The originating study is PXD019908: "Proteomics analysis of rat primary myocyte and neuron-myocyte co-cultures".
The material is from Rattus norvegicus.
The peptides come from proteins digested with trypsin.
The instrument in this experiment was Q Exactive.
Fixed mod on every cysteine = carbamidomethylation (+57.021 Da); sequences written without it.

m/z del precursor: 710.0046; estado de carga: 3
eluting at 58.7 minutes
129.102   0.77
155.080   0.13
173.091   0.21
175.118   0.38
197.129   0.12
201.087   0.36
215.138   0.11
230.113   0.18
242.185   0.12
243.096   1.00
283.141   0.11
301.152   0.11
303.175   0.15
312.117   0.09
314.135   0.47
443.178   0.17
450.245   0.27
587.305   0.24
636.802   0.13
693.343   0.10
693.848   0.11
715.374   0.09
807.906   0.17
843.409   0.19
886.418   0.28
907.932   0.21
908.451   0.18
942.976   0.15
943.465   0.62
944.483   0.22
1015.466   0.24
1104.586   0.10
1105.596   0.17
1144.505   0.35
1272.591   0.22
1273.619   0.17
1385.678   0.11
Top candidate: [+42.0106]-AEAEATQLKEEGNQHFQR
Certainty: 99%
Molecular formula: C89H138N28O33
Calculated mass: 2126.9981 Da
Bond coverage: 14 of 17
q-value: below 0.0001
Protein: Protein unc-45 homolog B (Unc45b, D4A8U9)
Protein positions: 2-19
Organism: Rattus norvegicus
Precursor neutral mass: 2126.992 Da
Ions assigned:
| m/z | ion |
|---|---|
| 155.080 | internal-AT-H2O |
| 173.091 | internal-AT |
| 175.118 | y1+ |
| 201.087 | internal-EA |
| 230.113 | internal-TQ |
| 242.185 | internal-LK |
| 243.096 | b2+ |
| 303.175 | y2+ |
| 314.135 | b3+ |
| 443.178 | b4+ |
| 450.245 | y3+ |
| 587.305 | y4+ |
| 636.802 | y10++ |
| 693.343 | y11++ |
| 693.848 | y11++ iso1 |
| 715.374 | y5+ |
| 807.906 | y13++ |
| 843.409 | y14++ |
| 886.418 | y7+ |
| 907.932 | y15++ |
| 943.465 | y16++ |
| 1015.466 | y8+ |
| 1144.505 | y9+ |
| 1272.591 | y10+ |
| 1385.678 | y11+ |